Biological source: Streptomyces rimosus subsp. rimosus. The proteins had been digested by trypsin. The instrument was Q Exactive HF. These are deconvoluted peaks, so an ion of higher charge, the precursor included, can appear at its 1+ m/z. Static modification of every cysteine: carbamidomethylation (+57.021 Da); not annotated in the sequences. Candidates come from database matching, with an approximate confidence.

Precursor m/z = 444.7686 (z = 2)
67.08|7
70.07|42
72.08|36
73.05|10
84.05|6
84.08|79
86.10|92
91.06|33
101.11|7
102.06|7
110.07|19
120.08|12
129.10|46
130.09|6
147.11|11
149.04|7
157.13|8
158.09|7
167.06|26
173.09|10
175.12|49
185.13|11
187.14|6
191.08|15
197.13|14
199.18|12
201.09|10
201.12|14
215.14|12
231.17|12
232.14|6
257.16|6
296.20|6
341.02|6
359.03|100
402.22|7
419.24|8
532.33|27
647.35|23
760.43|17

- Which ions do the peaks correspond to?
    175.12 y1 +R
  419.24 y3 +PF
  532.33 y4 +L
  647.35 y5 +D
  760.43 y6 +L
  158.09 y1-NH3
  402.22 y3-NH3
  101.11 a1
  70.07 immonium P
  84.08 immonium K-NH3
  86.10 immonium L/I
  120.08 immonium F

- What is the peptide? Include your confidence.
  KLDLPFR
Est. probability: 99%

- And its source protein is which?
  CTP synthase (pyrG, A0ABY3ZAP3), residues 269 to 275.